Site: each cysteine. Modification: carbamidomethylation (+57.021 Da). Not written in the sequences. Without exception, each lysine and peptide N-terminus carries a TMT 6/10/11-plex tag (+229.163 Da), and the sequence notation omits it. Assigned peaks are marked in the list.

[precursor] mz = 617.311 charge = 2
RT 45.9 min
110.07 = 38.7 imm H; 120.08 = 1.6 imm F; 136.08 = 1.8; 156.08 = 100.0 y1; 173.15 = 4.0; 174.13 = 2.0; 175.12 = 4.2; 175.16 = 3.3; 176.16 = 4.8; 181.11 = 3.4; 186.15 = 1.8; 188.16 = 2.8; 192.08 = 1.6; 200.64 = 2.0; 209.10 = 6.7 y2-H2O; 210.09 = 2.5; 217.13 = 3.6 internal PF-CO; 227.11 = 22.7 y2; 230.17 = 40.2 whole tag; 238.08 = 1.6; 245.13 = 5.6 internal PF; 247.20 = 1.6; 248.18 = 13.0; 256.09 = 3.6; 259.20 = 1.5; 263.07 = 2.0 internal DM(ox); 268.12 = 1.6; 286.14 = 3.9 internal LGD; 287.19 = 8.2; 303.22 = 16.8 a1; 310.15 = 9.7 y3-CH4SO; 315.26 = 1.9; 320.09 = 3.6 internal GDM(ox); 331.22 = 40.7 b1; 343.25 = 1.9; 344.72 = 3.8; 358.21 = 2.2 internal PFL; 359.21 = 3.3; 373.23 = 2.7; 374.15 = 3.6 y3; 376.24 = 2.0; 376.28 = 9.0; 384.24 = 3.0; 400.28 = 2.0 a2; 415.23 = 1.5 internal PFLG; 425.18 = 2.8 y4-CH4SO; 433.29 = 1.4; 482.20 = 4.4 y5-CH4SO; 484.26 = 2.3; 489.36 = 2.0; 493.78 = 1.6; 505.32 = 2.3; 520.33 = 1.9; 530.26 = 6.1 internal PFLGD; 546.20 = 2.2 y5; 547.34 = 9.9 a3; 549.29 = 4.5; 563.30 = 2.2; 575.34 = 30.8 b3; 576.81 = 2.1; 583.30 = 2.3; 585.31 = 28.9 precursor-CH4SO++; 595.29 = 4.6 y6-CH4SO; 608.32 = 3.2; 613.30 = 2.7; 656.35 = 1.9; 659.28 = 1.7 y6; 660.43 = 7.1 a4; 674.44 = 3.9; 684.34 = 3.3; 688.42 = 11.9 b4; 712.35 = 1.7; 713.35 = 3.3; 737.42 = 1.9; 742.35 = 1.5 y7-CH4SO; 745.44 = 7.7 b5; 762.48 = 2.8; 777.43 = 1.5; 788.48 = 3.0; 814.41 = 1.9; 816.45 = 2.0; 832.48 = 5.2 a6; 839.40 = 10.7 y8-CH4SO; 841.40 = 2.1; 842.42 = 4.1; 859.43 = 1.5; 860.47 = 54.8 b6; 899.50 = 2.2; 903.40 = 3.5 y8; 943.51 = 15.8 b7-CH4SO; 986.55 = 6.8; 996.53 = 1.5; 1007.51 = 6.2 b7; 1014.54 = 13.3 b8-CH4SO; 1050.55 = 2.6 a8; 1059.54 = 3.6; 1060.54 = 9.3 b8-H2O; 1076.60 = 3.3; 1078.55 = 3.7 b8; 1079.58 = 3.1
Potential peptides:
- TPFLGDM(ox)AH	firm
Elemental formula: C52[13C]4H85N12[15N]O16S; Share of listed intensity explained: 76%; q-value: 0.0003; Precursor neutral mass: 1232.607 Da; Specificity: one end was not made by the enzyme

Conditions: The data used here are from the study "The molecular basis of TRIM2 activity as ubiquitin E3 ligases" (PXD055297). Species listed for the study: Homo sapiens and Mus musculus. The sample: method: TMT isobaric labelling, high pH reversed-phase fractionation, nanoLC-MS/MS DDA; fraction: fraction 11. Protease: trypsin. Frag. method: HCD.